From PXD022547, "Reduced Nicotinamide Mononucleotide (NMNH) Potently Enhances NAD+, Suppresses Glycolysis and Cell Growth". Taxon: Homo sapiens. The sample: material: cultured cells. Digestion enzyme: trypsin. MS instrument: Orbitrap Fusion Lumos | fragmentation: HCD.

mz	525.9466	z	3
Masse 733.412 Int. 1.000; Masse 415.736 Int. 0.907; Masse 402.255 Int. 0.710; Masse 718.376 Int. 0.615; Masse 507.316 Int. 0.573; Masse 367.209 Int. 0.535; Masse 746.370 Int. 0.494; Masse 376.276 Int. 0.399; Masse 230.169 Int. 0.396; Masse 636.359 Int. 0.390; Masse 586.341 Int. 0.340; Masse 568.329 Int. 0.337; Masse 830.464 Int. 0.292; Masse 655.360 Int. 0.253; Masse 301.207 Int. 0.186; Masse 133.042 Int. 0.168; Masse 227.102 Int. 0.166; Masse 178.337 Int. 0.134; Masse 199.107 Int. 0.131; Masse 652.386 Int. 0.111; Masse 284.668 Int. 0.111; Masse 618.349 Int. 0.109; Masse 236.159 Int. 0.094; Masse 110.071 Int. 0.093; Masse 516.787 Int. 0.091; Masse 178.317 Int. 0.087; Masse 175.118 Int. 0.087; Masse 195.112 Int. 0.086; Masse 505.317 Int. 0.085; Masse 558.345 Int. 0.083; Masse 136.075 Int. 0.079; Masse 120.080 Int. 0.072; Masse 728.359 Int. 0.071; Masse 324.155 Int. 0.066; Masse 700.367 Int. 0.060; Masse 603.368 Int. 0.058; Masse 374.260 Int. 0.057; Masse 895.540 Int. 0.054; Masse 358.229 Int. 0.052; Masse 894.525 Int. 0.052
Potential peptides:
1. [TMT6plex]-ATPSC[Carbamidomethyl]PPEMK[TMT6plex] (confident)
Mass error: -1.4 ppm; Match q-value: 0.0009; Protein match: Transmembrane protein 214 (TMEM214, Q6NUQ4); Taxon: Homo sapiens; Neutral mass: 1574.818 Da
Ions assigned:
ion	m/z
y4	733.412
y5++	415.736
b2	402.255
a5	718.376
y2	507.316
y4++	367.209
b5	746.370
y1	376.276
tag ion	230.169
y3	636.359
b4	586.341
b4-H2O	568.329
y5	830.464
b1	301.207
C(cam) immonium	133.042
PE internal	227.102
TP internal	199.107
y3-H2O	618.349
PP internal	195.112
a4	558.345
b5-H2O	728.359
PPE internal	324.155
a2	374.260